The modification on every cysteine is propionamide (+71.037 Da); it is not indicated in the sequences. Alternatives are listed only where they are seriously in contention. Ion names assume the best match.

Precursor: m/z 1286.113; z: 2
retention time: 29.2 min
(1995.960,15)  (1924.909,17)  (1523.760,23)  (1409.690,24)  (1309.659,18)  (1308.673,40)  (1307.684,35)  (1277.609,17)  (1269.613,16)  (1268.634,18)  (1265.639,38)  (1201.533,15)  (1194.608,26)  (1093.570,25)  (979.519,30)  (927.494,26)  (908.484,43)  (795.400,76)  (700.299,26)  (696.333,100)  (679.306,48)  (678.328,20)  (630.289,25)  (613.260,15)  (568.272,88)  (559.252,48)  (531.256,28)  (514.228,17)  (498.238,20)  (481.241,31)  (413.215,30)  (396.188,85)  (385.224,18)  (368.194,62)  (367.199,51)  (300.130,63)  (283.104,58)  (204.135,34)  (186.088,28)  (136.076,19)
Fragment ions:
- 696.33: y6+
- 568.27: y5+
- 396.19: b4-NH3+
- 795.40: y7+
- 300.13: b3+
- 283.10: b3-NH3+
- 367.20: y3+
- 679.31: y6-NH3+
- 559.25: b5-NH3+
- 908.48: y8+
- 1308.67: y12+
- 204.14: y2+
- 481.24: y4+
- 979.52: y9+
- 413.22: b4+
- 186.09: b2+
- 1194.61: y11+
- 1093.57: y10+
- 630.29: b6-NH3+
- 1409.69: y13+
- 1523.76: y14+
- 678.33: y6-H2O+
- 136.08: imm(Y)
- 1924.91: y18+
- 1277.61: parent-NH3++
- 1995.96: y19+
Putative peptide: QGNLYAGDTQNTNTNALVQSNYGK
Posterior probability: 99%
PTMs: none
Intensity explained: 75%
Bond coverage: 18 of 23

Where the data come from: Proteolysis was carried out with trypsin. The measurements were made on Q Exactive.